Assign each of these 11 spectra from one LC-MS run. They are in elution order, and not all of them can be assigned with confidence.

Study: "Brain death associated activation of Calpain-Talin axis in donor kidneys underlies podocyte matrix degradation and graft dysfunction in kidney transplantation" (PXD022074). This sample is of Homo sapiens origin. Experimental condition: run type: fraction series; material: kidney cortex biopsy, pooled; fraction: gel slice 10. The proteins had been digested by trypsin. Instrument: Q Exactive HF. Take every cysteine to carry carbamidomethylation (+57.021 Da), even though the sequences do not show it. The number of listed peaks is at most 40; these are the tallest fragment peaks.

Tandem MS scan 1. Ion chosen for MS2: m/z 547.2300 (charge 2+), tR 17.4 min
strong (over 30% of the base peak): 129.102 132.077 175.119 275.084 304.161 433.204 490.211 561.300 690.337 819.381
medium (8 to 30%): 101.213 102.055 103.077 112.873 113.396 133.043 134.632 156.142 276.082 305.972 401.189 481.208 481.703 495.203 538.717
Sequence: NCEEKEER
Match confidence: strong
Error: -4.7 ppm
Measured neutral mass: 1092.445 Da
Order taken from the database: none
Peak assignments:
  819.381 y6+
  304.161 y2+
  490.211 y7++
  561.300 y4+
  175.119 y1+
  690.337 y5+
  433.204 y3+
  275.084 b2+
  102.055 immonium E
  538.717 parent-NH3++
  133.043 immonium C(cam)
  401.189 y6-H2O++
  481.703 y7-NH3++
  481.208 y7-H2O++

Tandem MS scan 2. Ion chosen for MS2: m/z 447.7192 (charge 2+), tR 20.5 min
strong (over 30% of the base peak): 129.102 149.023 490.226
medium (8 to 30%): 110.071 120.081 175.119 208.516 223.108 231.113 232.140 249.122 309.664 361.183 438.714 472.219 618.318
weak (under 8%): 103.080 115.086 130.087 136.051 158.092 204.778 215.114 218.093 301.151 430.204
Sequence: EFKEEGR
Match confidence: very strong
Error: -0.5 ppm
Measured neutral mass: 893.424 Da
Order taken from the database: E1-F2
Peak assignments:
  490.226 y4+
  618.318 y5+
  232.140 y2+
  175.119 y1+
  361.183 y3+
  438.714 parent-H2O++
  120.081 immonium F
  309.664 y5++
  472.219 y4-H2O+
  249.122 a2+
  301.151 y5-NH3++
  158.092 y1-NH3+
  215.114 y2-NH3+

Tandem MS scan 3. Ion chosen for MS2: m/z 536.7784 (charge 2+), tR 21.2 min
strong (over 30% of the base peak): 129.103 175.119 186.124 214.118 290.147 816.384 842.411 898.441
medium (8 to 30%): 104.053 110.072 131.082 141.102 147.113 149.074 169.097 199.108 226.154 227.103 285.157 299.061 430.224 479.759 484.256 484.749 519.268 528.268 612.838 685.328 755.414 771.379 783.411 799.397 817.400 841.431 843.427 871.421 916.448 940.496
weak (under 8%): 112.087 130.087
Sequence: NVAGGVREDR
Match confidence: very strong
Error: +0.1 ppm
Measured neutral mass: 1071.542 Da
Order taken from the database: G4-E8
Peak assignments:
  186.124 a2+
  175.119 y1+
  842.411 y8-NH3+
  214.118 b2+
  290.147 y2+
  898.441 b9+
  528.268 parent-NH3++
  771.379 y7-NH3+
  940.496 y9-H2O+
  783.411 b8+
  841.431 y8-H2O+
  755.414 a8+
  430.224 y8++
  479.759 y9++
  285.157 b3+
  112.087 immonium R-NH3

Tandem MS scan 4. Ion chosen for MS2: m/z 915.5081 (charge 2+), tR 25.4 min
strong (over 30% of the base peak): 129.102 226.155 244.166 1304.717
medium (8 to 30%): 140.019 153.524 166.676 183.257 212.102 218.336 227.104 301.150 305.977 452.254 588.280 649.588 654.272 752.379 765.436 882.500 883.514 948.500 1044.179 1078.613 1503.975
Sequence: ASAAPKPEPVPVQKGEPK
Match confidence: strong
Error: -1.7 ppm
Measured neutral mass: 1829.002 Da
Order taken from the database: A1-A4, P5-K6, P7-E8, P9-V10, P11-E16, P17-K18
Peak assignments:
  226.155 y2-H2O+
  129.102 y1-H2O+
  1304.717 y12+
  244.166 y2+
  212.102 b3-H2O+
  1078.613 y10+
  765.436 y14++
  948.500 b10+
  301.150 b4+
  882.500 y8+
  752.379 b8+

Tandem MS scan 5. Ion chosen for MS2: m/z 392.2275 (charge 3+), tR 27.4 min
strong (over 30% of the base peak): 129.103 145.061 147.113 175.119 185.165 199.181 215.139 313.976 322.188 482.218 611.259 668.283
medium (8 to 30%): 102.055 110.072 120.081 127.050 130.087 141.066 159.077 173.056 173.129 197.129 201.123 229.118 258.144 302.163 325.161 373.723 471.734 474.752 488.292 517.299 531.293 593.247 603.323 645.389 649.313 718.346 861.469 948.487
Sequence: ILSDTKELQK
Match confidence: very strong
Error: +0.1 ppm
Measured neutral mass: 1173.661 Da
Order taken from the database: E7-Q9
Peak assignments:
  129.103 y1-H2O+
  199.181 a2+
  147.113 y1+
  102.055 immonium E
  474.752 y8++
  130.087 y1-NH3+
  373.723 y6++
  517.299 y4+
  531.293 y9++
  645.389 y5+
  861.469 y7+
  258.144 y2-NH3+
  948.487 y8+

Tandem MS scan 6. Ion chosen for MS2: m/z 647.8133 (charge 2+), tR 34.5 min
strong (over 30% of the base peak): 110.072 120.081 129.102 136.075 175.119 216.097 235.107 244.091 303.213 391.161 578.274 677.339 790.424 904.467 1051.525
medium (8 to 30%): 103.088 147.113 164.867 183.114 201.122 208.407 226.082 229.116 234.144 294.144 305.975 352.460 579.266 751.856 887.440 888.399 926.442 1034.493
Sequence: NEFNLVCDRK
Match confidence: very strong
Error: -1.2 ppm
Measured neutral mass: 1293.612 Da
Order taken from the database: N1-E2, C7-D8
Peak assignments:
  904.467 y7+
  244.091 b2+
  129.102 y1-H2O+
  216.097 a2+
  578.274 y4+
  677.339 y5+
  120.081 immonium F
  1051.525 y8+
  391.161 b3+
  303.213 y2+
  790.424 y6+
  147.113 y1+
  226.082 b2-H2O+
  887.440 y7-NH3+

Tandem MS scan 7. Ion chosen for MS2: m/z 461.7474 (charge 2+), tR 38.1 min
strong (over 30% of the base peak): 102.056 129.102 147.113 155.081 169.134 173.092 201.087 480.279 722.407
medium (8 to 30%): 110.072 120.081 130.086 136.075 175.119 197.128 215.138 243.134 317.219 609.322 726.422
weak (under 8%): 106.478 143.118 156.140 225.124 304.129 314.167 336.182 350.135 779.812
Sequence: AELEYGLK
Match confidence: very strong
Error: -0.5 ppm
Measured neutral mass: 921.480 Da
Order taken from the database: A1-E2, G6-L7
Peak assignments:
  173.092 a2+
  722.407 y6+
  201.087 b2+
  480.279 y4+
  129.102 y1-H2O+
  102.056 immonium E
  147.113 y1+
  317.219 y3+
  609.322 y5+
  130.086 y1-NH3+
  136.075 immonium Y
  243.134 int. EL
  215.138 int. EL-CO
  350.135 int. EYG
  314.167 b3+
  225.124 int. EL-H2O

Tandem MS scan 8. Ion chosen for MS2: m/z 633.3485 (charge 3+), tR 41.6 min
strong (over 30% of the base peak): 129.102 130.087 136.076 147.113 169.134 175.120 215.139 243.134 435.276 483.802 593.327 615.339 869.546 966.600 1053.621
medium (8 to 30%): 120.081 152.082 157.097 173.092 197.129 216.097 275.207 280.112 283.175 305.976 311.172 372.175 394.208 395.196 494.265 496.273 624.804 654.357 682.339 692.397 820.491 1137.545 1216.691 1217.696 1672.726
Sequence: LEEGGPVYSPPAEVVVKK
Match confidence: strong
Error: +2.1 ppm
Measured neutral mass: 1897.024 Da
Order taken from the database: L1-E2, G4-V7, P11-V16
Peak assignments:
  136.076 immonium Y
  129.102 y1-H2O+
  483.802 y9++
  966.600 y9+
  215.139 a2+
  169.134 int. PV-CO
  243.134 b2+
  869.546 y8+
  435.276 y8++
  593.327 int. PPAEVV
  147.113 y1+
  1053.621 y10+
  130.087 y1-NH3+
  197.129 int. PV
  682.339 b7+
  496.273 int. PAEVV
  311.172 int. GGPV
  275.207 y2+
  1216.691 y11+
  372.175 b3+

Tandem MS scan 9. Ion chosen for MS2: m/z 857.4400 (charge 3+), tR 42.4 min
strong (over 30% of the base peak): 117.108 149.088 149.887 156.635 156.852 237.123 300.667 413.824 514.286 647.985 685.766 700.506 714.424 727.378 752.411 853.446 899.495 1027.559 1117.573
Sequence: YTPAYAHLVTPAEEGAGGAGLGPSKR
Match confidence: weak
Measured neutral mass: 2569.298 Da
Peak assignments:
  899.495 y10+
  727.378 y16++
  514.286 y12++
  1027.559 y12+
  1117.573 b10+
  714.424 y7+
  237.123 a2+

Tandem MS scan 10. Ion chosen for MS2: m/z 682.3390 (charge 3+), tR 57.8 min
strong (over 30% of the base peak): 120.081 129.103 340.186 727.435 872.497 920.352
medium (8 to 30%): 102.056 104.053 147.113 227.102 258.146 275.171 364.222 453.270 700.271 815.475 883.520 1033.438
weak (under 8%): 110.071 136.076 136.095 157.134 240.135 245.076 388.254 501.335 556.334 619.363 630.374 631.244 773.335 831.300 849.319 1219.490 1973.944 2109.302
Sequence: DYHNTSMALEGVPELLQK
Match confidence: very strong
Error: +0.8 ppm
Measured neutral mass: 2043.995 Da
Order taken from the database: D1-T5, S6-M7
Peak assignments:
  727.435 y6+
  920.352 b8+
  340.186 int. PEL
  129.103 y1-H2O+
  883.520 y8+
  227.102 int. PE
  275.171 y2+
  258.146 y2-NH3+
  364.222 y6++
  1033.438 b9+
  102.056 immonium E
  453.270 int. PELL
  700.271 b6-H2O+
  104.053 immonium M
  147.113 y1+
  631.244 b5+
  849.319 b7+
  1219.490 b11+
  501.335 y4+
  388.254 y3+
  630.374 y5+
  831.300 b7-H2O+
  110.071 immonium H
  136.076 immonium Y

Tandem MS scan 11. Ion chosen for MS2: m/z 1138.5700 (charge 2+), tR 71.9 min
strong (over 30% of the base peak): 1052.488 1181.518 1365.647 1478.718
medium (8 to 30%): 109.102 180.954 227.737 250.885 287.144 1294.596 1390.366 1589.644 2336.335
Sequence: ENAEQLLIALEPEAASVYCR
Match confidence: strong
Error: +4.4 ppm
Measured neutral mass: 2275.125 Da
Order taken from the database: E1-L7, P12-R20
Peak assignments:
  1052.488 y9+
  1365.647 y12+
  1181.518 y10+
  1478.718 y13+
  1294.596 y11+